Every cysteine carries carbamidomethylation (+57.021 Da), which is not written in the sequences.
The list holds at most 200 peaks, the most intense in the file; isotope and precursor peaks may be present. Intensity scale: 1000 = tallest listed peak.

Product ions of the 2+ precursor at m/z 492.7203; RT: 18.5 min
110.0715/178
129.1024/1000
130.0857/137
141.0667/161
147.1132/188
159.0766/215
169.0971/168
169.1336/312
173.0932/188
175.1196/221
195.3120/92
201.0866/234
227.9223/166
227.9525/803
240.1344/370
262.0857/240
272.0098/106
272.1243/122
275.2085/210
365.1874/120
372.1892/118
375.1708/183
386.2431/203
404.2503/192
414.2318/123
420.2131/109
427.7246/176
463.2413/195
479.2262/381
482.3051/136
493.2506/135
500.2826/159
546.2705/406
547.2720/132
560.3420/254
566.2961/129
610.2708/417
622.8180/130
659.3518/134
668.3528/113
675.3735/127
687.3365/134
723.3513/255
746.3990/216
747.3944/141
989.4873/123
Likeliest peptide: M[Oxidation]NLMNM[Oxidation]AK
Certainty: 0.95
Could also be: n/a
Modifications: oxidation on M1 and oxidation on M6
Molecular formula: C38H69N11O13S3
Mass error: +2.2 ppm
Share of listed intensity explained: 36%
Bonds covered: 5 of 7
Order not fixed by the main ion series: M1-N2, M6-A7
Fragment matches:
* 147.1132 = y1+
* 365.1874 = y3+
* 479.2262 = y4+
* 610.2708 = y5+
* 723.3513 = y6+
* 262.0857 = b2+
* 375.1708 = b3+
* 129.1024 = y1-H2O+
* 130.0857 = y1-NH3+
* 546.2705 = y5-CH4SO+
* 659.3518 = y6-CH4SO+
* 547.2720 = y5-CH4SO+ 13C

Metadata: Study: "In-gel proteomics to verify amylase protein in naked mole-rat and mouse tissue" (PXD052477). The study covers Mus musculus and Heterocephalus glaber. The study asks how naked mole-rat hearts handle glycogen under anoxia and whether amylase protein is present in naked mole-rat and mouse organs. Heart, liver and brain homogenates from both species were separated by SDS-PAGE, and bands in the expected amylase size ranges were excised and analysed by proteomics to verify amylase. Sample details: extract: in-gel tryptic digest. Digested with trypsin. MS2 spectra: HCD, acquired on Orbitrap Exploris 480.